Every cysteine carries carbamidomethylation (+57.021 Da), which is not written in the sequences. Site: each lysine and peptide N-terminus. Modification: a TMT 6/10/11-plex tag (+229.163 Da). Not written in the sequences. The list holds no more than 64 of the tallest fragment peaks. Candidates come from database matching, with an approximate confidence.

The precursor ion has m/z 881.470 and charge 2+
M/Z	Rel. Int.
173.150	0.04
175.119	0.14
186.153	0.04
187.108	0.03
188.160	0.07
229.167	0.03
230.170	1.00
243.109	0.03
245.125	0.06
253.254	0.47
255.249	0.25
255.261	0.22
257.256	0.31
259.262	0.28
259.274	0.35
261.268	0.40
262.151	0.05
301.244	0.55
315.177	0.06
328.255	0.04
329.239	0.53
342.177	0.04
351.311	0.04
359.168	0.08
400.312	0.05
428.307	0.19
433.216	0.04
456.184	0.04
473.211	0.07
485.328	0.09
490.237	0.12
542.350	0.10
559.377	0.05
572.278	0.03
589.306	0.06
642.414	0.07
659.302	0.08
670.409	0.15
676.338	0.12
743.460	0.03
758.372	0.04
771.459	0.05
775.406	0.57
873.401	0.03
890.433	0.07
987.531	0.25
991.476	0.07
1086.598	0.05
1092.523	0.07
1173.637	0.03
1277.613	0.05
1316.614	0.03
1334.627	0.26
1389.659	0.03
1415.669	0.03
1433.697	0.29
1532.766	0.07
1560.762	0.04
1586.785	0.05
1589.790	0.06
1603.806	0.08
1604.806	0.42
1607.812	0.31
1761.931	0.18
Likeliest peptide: VVGGQTTDVSVGGNSR
Probability: 0.99
Molecular formula: C69[13C]4H125N22[15N]O27
Monoisotopic mass: 1760.9220 Da
Explained intensity: 59%
Protein match: Hemicentin (MGAL_10B047027, A0A8B6FU41)
Organism: Mytilus galloprovincialis
Precursor neutral mass: 1760.925 Da
Stretches of unproven order: G13-N14
Peak annotations: 175.119 is y(1); 187.108 is int(VS); 230.170 is whole tag; 243.109 is int(GGQ); 245.125 is y(2)-NH3; 262.151 is y(2); 301.244 is a(1); 329.239 is b(1); 342.177 is int(VGGQ); 359.168 is y(3)-NH3; 400.312 is a(2); 428.307 is b(2); 433.216 is y(4); 473.211 is y(5)-NH3; 485.328 is b(3); 490.237 is y(5); 542.350 is b(4); 572.278 is y(6)-NH3; 589.306 is y(6); 642.414 is a(5); 670.409 is b(5); 676.338 is y(7); 743.460 is a(6); 771.459 is b(6); 775.406 is y(8); 873.401 is y(9)-NH3; 890.433 is y(9); 987.531 is b(8); 991.476 is y(10); 1086.598 is b(9); 1092.523 is y(11); 1173.637 is b(10); 1277.613 is y(13); 1316.614 is y(14)-H2O; 1334.627 is y(14); 1433.697 is y(15); 1761.931 is parent

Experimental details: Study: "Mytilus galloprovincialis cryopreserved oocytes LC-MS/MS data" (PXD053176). Sample organism: Mytilus galloprovincialis. Experimental condition: material: oocytes; multiplexed conditions: seawater control, DMSO 1.5 M, ethylene glycol 1.5 M, each cryoprotectant with flash freezing or monitored slow freezing; fraction: 4. The digestion used trypsin. Recorded on LTQ Orbitrap Elite.